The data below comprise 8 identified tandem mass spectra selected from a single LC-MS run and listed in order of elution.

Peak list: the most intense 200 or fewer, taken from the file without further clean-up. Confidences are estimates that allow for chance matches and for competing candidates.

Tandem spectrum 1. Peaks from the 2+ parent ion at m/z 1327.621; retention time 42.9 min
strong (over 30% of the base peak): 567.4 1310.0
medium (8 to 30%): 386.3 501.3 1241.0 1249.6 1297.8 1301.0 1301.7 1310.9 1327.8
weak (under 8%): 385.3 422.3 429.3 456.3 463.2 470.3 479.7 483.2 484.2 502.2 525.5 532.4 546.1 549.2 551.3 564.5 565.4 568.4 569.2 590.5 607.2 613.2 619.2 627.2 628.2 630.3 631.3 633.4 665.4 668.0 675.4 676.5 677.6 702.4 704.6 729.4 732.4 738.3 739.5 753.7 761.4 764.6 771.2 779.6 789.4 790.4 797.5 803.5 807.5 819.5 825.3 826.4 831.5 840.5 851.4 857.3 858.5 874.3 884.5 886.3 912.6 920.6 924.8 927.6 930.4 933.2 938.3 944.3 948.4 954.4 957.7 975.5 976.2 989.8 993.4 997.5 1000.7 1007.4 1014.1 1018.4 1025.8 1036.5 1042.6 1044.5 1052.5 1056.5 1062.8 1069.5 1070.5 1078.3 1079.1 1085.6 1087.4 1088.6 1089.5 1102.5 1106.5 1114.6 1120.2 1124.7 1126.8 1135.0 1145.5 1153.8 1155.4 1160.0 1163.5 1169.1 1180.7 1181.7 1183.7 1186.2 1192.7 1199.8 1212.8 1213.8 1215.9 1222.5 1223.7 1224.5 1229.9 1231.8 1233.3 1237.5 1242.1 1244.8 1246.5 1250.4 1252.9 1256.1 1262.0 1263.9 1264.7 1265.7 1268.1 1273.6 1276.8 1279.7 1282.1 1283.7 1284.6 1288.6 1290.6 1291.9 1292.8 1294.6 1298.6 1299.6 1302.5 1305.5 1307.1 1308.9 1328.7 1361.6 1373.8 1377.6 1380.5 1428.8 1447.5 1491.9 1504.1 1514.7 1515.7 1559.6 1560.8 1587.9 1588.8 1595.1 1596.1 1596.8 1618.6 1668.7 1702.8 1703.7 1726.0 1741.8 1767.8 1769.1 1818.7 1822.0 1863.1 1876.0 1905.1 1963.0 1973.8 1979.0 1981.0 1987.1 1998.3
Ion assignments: y5 (567.4), y7 (779.6), y9 (1036.5), y15++ (884.5), y19++ (1135.0), y21++ (1249.6), b3 (386.3), b4 (501.3), b5 (630.3), b10 (1233.3), b4-H2O (483.2), b4-NH3 (484.2), b14-NH3 (1702.8), b4 iso1 (502.2), y5 iso1 (568.4), b14-NH3 iso1 (1703.7)
Likeliest peptide: RNDDEWAC[+57.0215]VSAWQTRPDGVHVR (confident, 99%)
Matched intensity: 16%; Organism: Cutibacterium granulosum; Observed mass: 2653.227 Da

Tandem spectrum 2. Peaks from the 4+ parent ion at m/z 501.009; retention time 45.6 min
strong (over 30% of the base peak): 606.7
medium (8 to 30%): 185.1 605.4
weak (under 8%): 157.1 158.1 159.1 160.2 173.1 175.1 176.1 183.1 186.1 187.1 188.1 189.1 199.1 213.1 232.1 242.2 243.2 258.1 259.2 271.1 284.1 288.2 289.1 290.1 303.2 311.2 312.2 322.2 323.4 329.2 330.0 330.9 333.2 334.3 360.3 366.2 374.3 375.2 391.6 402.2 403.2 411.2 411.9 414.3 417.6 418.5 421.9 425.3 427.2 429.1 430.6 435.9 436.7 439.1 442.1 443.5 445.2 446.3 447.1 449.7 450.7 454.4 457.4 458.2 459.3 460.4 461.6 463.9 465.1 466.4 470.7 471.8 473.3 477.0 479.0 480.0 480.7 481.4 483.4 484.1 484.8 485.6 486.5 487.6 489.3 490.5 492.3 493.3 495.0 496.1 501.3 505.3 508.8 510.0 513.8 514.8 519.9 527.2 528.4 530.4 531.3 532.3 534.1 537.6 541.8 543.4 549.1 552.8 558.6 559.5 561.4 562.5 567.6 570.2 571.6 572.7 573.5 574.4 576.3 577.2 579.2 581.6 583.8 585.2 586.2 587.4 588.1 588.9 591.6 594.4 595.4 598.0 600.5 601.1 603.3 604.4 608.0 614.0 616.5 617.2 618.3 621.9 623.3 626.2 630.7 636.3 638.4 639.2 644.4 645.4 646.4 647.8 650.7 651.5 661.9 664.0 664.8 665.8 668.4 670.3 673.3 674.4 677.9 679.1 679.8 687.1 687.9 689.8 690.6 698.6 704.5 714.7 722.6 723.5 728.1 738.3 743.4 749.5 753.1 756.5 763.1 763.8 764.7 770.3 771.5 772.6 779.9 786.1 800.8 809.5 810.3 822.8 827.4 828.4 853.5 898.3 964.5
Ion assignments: y15+++ (514.8), y17+++ (587.4), y18+++ (606.7), b2 (185.1), y18-H2O+++ (600.5), b6-H2O (605.4)
Likeliest peptide: ALGSMYFGLAHAHSLAAAGR (probable, 90%)
Matched intensity: 62%; Observed mass: 2000.007 Da

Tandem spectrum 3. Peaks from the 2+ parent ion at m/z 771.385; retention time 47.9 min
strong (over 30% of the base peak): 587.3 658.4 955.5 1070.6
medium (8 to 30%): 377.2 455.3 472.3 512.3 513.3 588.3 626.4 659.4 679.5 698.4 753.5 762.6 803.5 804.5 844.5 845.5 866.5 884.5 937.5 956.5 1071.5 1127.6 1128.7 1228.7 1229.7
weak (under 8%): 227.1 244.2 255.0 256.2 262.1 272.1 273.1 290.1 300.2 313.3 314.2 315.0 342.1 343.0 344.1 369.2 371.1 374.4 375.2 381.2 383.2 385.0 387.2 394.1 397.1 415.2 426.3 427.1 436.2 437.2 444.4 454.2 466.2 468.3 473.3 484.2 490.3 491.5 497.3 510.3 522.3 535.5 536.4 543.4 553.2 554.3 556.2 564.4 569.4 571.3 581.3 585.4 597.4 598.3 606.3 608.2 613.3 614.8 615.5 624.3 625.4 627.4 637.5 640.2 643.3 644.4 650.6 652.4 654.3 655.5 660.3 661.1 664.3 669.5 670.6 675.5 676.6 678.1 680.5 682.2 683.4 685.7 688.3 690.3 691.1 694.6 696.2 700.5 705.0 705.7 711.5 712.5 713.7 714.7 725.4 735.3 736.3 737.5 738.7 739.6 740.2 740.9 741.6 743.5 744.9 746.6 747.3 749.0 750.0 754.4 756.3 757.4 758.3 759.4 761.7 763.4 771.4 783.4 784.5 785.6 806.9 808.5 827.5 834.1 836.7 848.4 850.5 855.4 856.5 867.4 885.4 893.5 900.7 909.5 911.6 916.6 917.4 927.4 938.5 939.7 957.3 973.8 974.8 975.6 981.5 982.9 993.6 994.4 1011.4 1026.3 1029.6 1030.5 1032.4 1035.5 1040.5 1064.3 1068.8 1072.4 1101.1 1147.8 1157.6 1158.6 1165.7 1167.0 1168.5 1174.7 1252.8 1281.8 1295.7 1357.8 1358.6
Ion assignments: y2 (290.1), y3 (377.2), y5 (587.3), y6 (658.4), y7 (844.5), y9 (1070.6), y10 (1127.6), y11 (1228.7), y12++ (679.5), b3 (314.2), b4 (415.2), b5 (472.3), b7 (698.4), b8 (884.5), b9 (955.5), b11 (1165.7), b12 (1252.8), b5-H2O (454.2), b5-NH3 (455.3), b8-H2O (866.5), b9-H2O (937.5), precursor-H2O++ (762.6), y5 iso1 (588.3), y6 iso1 (659.4), b8-H2O iso1 (867.4), b8 iso1 (885.4), b9-H2O iso1 (938.5), y9 iso1 (1071.5), y10 iso1 (1128.7), y11 iso1 (1229.7)
Likeliest peptide: LAETGPEWAPISRD (confident, 99%)
Matched intensity: 52%; Organism: Cutibacterium granulosum; Observed mass: 1540.755 Da

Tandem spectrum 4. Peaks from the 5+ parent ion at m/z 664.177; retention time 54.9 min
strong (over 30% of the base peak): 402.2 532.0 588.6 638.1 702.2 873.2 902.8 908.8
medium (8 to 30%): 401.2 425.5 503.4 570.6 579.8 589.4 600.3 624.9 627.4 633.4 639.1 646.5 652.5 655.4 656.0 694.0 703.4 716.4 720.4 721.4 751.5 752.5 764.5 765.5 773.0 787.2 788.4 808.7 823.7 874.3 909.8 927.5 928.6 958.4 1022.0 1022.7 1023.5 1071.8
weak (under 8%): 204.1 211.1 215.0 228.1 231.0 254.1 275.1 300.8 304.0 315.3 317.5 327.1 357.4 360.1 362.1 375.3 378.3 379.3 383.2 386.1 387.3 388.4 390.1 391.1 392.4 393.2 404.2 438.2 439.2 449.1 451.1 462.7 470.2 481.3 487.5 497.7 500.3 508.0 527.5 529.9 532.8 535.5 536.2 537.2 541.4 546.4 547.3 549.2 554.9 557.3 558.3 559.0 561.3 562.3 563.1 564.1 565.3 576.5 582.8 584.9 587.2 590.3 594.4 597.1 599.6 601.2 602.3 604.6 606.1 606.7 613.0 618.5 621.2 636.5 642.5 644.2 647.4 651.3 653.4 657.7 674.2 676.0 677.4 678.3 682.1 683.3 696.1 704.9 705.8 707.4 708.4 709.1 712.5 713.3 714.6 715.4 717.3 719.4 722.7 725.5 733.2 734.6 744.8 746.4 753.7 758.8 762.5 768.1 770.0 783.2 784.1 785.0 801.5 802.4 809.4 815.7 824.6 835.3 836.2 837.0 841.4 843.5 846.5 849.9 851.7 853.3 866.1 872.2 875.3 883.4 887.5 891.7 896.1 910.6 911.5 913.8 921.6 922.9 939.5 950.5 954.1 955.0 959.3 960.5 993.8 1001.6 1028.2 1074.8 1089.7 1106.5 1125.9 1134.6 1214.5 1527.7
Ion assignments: y8++ (503.4), y9++ (532.0), y10++ (588.6), y11++ (638.1), y12++ (702.2), y13++ (751.5), y14++ (787.2), b15++ (823.7), b16++ (873.2), b17++ (908.8), b18++ (958.4), b19++ (1022.0), b20++ (1071.8), b7-H2O (652.5), b7-H2O iso1 (653.4)
Likeliest peptide: ATVALLTEHGWRPVNVAVQVIGQRPHIAQR (probable, 90%)
Matched intensity: 31%; Organism: Cutibacterium granulosum; Observed mass: 3315.849 Da

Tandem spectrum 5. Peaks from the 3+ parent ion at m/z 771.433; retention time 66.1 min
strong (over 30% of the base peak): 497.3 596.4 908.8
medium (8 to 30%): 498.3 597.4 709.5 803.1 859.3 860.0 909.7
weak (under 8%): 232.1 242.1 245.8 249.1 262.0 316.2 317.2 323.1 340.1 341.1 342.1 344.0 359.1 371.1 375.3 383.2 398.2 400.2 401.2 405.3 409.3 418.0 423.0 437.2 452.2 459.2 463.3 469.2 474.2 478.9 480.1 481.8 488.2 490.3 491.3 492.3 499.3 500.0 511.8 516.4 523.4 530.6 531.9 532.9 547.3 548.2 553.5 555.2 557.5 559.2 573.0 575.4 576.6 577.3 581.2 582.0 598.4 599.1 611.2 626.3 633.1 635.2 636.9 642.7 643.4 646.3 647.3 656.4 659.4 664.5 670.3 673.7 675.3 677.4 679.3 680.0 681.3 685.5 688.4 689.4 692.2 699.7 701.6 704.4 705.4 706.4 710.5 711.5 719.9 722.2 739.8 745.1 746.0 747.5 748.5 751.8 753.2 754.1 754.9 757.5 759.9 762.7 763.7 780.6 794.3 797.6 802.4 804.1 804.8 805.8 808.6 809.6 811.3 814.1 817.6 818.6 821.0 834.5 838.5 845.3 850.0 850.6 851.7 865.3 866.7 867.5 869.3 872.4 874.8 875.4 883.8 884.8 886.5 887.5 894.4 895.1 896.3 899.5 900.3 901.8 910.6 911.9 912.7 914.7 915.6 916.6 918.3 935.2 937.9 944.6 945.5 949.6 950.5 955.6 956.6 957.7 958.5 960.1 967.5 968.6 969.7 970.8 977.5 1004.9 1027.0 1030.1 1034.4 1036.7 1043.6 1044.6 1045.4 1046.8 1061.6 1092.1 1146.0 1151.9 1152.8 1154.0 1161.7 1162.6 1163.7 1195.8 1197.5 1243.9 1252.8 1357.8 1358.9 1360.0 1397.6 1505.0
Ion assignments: y5 (497.3), y6 (596.4), y7 (709.5), y8 (808.6), y9 (955.6), y11++ (576.6), b6 (575.4), b11 (1161.7), b14++ (753.2), b15++ (802.4), b16++ (859.3), b17++ (908.8), b10-NH3 (1043.6), b16-H2O++ (850.0), y5 iso1 (498.3), y6 iso1 (597.4), y7 iso1 (710.5), y9 iso1 (956.6), b11 iso1 (1162.6)
Likeliest peptide: HGPIAVIEQDTPVFVIVPPAGR (confident, 99%)
Matched intensity: 58%; Observed mass: 2311.277 Da

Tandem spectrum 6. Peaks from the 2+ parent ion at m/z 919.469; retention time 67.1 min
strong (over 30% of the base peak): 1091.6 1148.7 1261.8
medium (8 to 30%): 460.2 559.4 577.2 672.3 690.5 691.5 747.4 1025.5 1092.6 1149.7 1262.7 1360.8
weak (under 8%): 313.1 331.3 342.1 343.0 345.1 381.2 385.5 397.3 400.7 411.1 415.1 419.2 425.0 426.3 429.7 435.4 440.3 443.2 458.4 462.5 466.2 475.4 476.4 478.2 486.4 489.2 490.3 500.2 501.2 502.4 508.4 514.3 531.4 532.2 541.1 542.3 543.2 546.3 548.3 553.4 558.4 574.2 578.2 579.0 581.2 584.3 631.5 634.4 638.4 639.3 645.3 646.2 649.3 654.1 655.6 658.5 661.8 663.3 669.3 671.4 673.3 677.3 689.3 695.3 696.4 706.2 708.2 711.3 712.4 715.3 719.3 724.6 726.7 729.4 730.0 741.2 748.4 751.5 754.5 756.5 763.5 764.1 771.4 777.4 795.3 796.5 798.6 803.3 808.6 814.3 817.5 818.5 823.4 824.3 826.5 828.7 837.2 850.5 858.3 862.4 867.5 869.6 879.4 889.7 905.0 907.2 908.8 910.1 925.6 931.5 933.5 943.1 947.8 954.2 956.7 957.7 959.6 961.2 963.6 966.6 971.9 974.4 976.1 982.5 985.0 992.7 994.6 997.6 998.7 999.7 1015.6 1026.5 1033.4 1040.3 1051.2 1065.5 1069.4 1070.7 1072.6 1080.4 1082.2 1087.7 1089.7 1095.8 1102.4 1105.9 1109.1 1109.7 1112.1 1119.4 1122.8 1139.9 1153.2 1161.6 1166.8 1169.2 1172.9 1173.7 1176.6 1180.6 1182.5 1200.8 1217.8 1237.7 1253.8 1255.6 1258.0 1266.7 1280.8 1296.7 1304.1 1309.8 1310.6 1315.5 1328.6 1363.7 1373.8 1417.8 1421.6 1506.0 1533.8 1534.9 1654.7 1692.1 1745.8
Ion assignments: y5 (475.4), y6 (638.4), y7 (751.5), y11 (1091.6), y12 (1148.7), y13 (1261.8), y14 (1360.8), b5 (478.2), b6 (577.2), b7 (690.5), b8 (747.4), b10 (959.6), b14 (1363.7), b16 (1533.8), b18 (1692.1), b5-H2O (460.2), b6-H2O (559.4), b7-H2O (672.3), b8-H2O (729.4), y5 iso1 (476.4), b6 iso1 (578.2), b7-H2O iso1 (673.3), b7 iso1 (691.5), b8 iso1 (748.4), y11 iso1 (1092.6), y12 iso1 (1149.7), y13 iso1 (1262.7), b16 iso1 (1534.9)
Likeliest peptide: SAGDFVIGPDGALYGLASK (confident, 99%)
Matched intensity: 49%; Observed mass: 1836.923 Da

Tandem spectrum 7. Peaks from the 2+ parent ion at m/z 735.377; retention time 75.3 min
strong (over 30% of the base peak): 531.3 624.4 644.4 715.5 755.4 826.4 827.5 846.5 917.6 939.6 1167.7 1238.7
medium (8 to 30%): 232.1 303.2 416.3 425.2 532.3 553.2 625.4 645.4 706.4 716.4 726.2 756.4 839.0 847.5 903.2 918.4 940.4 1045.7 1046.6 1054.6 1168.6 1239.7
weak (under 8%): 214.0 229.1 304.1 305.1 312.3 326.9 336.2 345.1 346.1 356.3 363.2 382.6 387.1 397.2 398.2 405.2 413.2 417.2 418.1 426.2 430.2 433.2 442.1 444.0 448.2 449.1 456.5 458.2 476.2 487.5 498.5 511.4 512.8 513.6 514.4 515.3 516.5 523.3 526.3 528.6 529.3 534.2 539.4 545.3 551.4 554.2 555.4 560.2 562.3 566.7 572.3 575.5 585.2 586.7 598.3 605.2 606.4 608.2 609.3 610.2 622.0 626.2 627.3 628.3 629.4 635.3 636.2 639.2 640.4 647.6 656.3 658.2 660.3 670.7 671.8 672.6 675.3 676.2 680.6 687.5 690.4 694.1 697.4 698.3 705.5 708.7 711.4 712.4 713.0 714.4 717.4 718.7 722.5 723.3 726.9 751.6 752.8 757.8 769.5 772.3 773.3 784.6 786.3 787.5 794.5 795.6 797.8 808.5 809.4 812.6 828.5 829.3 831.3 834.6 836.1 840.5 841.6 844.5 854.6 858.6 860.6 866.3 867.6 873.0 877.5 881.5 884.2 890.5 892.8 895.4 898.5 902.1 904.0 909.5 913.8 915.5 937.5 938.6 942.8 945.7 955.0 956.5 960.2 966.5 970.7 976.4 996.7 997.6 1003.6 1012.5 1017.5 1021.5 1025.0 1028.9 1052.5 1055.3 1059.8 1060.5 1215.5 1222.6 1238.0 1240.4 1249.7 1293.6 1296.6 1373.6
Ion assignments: y2 (232.1), y3 (303.2), y4 (416.3), y5 (531.3), y6 (644.4), y7 (715.5), y8 (846.5), y9 (917.6), y10 (1045.7), b3 (312.3), b4 (425.2), b5 (553.2), b6 (624.4), b7 (755.4), b8 (826.4), b9 (939.6), b10 (1054.6), b11 (1167.7), b12 (1238.7), y7-H2O (697.4), b6-H2O (606.4), b8-H2O (808.5), precursor-H2O++ (726.2), y4 iso1 (417.2), b4 iso1 (426.2), y5 iso1 (532.3), b5 iso1 (554.2), b6 iso1 (625.4), y6 iso1 (645.4), y7 iso1 (716.4), b7 iso1 (756.4), b8 iso1 (827.5), y8 iso1 (847.5), y9 iso1 (918.4), b9 iso1 (940.4), y10 iso1 (1046.6), b11 iso1 (1168.6), b12 iso1 (1239.7)
Likeliest peptide: [-17.0265]-QAEIQAMALDIAGR (confident, 99%)
Matched intensity: 68%; Organism: Cutibacterium granulosum; Observed mass: 1468.739 Da

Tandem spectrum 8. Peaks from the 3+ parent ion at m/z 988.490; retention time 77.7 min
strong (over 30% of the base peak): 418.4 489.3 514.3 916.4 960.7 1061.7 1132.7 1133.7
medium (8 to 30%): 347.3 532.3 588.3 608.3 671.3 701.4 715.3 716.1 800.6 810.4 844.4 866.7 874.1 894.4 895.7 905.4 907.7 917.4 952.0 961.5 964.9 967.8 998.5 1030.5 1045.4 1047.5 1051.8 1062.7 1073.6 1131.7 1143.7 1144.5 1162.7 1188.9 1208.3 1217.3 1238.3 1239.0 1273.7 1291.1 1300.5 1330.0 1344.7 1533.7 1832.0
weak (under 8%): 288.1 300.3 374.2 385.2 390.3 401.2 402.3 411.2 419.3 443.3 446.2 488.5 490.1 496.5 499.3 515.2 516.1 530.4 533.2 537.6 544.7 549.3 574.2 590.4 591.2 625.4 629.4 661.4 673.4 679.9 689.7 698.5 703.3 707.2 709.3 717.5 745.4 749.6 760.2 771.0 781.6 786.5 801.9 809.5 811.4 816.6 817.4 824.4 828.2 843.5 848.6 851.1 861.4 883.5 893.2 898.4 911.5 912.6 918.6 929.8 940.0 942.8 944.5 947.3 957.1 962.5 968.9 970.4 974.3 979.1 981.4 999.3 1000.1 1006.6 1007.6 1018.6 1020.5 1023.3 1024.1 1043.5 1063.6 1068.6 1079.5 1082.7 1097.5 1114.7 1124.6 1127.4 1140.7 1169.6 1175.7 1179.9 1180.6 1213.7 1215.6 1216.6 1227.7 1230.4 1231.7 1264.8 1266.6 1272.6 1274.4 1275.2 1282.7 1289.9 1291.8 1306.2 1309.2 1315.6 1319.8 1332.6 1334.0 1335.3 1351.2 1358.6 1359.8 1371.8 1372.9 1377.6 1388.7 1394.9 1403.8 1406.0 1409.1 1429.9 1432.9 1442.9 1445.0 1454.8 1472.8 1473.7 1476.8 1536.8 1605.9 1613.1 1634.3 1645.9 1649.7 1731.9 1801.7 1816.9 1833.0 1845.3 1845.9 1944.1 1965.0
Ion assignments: y3 (347.3), y4 (418.4), y5 (489.3), y6 (588.3), y7 (701.4), y8 (800.6), y9 (960.7), y10 (1061.7), y11 (1132.7), y12 (1231.7), y14 (1403.8), y16 (1605.9), y19++ (967.8), b4 (385.2), b5 (532.3), b6 (629.4), b8 (844.4), b10 (1030.5), b11 (1143.7), b13 (1358.6), b14 (1429.9), b14++ (715.3), b18 (1832.0), b18++ (916.4), b19++ (952.0), b23++ (1188.9), b24++ (1238.3), b25++ (1273.7), b27++ (1344.7), y21-H2O++ (1051.8), b5-H2O (514.3), b18-H2O++ (907.7), b21-H2O++ (1073.6), y4 iso1 (419.3), y5 iso1 (490.1), b5-H2O iso1 (515.2), b5 iso1 (533.2), y9 iso1 (961.5), y10 iso1 (1062.7), y11 iso1 (1133.7), b11 iso1 (1144.5), b18 iso1 (1833.0)
Likeliest peptide: LSPSFPSQGELSQAMDGVATC[+57.0215]VLVAAAEK (confident, 99%)
Matched intensity: 48%; Organism: Cutibacterium granulosum; Observed mass: 2962.448 Da

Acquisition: organism=Cutibacterium granulosum DSM 20700. Peptides were produced with trypsin as the protease. The spectra come from Orbitrap Fusion Lumos, and fragmentation was by CID. Fragment m/z values are accurate only to about 0.5.